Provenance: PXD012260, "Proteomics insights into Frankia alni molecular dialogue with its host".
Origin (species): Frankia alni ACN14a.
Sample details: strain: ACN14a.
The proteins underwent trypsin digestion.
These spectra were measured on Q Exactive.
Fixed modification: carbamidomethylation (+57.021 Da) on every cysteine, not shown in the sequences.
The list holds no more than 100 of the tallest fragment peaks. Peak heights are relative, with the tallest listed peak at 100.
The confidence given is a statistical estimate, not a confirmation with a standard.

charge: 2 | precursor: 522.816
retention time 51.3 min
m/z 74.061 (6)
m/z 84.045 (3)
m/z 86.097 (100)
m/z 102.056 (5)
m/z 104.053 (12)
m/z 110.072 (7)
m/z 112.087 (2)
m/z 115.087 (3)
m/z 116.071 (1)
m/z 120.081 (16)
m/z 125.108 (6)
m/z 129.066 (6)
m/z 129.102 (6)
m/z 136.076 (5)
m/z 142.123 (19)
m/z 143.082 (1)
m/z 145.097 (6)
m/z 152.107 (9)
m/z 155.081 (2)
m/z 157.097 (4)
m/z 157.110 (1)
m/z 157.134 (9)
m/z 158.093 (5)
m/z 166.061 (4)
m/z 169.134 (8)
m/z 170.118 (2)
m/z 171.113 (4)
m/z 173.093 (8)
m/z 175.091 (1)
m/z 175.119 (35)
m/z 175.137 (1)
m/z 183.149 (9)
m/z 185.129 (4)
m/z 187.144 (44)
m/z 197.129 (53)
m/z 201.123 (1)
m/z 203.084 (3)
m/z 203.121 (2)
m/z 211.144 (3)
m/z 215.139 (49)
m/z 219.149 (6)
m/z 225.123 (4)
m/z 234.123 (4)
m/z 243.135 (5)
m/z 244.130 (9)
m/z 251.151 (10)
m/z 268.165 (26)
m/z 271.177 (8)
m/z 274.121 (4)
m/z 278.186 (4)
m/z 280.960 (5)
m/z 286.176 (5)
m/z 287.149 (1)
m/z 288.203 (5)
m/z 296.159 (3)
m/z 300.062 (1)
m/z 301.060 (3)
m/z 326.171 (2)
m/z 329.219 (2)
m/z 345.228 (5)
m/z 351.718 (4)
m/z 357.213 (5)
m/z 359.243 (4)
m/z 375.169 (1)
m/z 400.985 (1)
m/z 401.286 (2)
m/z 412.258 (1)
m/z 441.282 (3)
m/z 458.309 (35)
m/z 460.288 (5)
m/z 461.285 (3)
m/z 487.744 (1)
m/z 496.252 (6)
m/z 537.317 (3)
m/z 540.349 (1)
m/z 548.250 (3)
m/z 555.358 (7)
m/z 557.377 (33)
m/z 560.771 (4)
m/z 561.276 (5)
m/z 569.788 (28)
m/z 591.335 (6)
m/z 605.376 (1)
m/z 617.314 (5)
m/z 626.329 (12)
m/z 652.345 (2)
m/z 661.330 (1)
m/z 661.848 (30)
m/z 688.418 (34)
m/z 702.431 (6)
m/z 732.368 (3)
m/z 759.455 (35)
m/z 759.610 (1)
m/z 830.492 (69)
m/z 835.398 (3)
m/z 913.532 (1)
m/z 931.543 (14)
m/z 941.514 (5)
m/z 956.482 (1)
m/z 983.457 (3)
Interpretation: LTAAMVGLLR, probability 99%
Formula: C46H85N13O12S; Calculated mass: 1043.6161 Da; Share of listed intensity explained: 67%; Bonds covered: 9 of 9; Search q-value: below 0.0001; Neutral mass: 1043.617 Da; Stretches of unproven order: none
Assignments: 74.061 -> T immonium; 86.097 -> L/I immonium; 104.053 -> M immonium; 112.087 -> R-17 immonium; 115.087 -> int. AA-28; 129.102 -> int. VG-28; 143.082 -> int. AA; 145.097 -> int. TA-28; 155.081 -> int. TA-18; 157.097 -> int. VG; 157.110 -> y1-18; 158.093 -> y1-17; 171.113 -> int. GL; 173.093 -> int. TA; 175.091 -> int. AM-28; 175.119 -> y1; 187.144 -> a2; 197.129 -> b2-18; 203.084 -> int. AM; 215.139 -> b2; 244.130 -> int. TAA; 268.165 -> b3-18; 271.177 -> y2-17; 274.121 -> int. AAM; 286.176 -> b3; 288.203 -> y2; 329.219 -> a4; 357.213 -> b4; 375.169 -> int. TAAM; 401.286 -> y3; 441.282 -> y4-17; 458.309 -> y4; 540.349 -> y5-17; 557.377 -> y5; 626.329 -> b7-18; 688.418 -> y6; 759.455 -> y7; 830.492 -> y8; 913.532 -> y9-18; 931.543 -> y9